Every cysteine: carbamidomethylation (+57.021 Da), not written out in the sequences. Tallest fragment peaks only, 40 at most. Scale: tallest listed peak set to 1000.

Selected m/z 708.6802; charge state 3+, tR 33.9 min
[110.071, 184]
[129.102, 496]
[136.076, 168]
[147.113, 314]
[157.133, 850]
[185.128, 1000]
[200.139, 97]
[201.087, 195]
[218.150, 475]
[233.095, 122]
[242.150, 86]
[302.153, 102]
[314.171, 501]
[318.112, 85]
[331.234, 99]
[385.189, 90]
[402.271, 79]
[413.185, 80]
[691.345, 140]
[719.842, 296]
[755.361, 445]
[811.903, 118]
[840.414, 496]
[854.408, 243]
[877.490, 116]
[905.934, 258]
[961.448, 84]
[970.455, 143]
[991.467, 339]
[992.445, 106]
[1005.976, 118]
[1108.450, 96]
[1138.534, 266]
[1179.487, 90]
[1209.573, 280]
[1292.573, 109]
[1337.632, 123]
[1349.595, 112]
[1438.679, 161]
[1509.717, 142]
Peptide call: LAEMGLATQAFHYCEAIAK 0.99
Bond coverage: 17 of 18
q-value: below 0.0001
Protein: Protein transport protein Sec16A (SEC16A, O15027)
Residues: 1813-1831
Organism: Homo sapiens
Annotated peaks: 185.128 b2, 157.133 a2, 314.171 b3, 129.102 y1-H2O, 840.414 y15²⁺, 218.150 y2, 755.361 y13²⁺, 991.467 y8, 147.113 y1, 719.842 y12²⁺, 1209.573 y10, 1138.534 y9, 905.934 y16²⁺, 854.408 y7, 201.087 int. AE, 110.071 imm H, 136.076 imm Y, 1438.679 y12, 970.455 y17²⁺, 1509.717 y13, 691.345 y6, 1337.632 y11, 811.903 y14²⁺, 1005.976 y18²⁺, 302.153 int. MGL, 331.234 y3, 200.139 y2-H2O, 242.150 int. GLA, 318.112 int. EMG, 961.448 y17-H2O²⁺, 402.271 y4

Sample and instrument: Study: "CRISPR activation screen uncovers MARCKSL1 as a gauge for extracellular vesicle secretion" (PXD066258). Species: Homo sapiens. Digest: trypsin. Peptides were fragmented with HCD.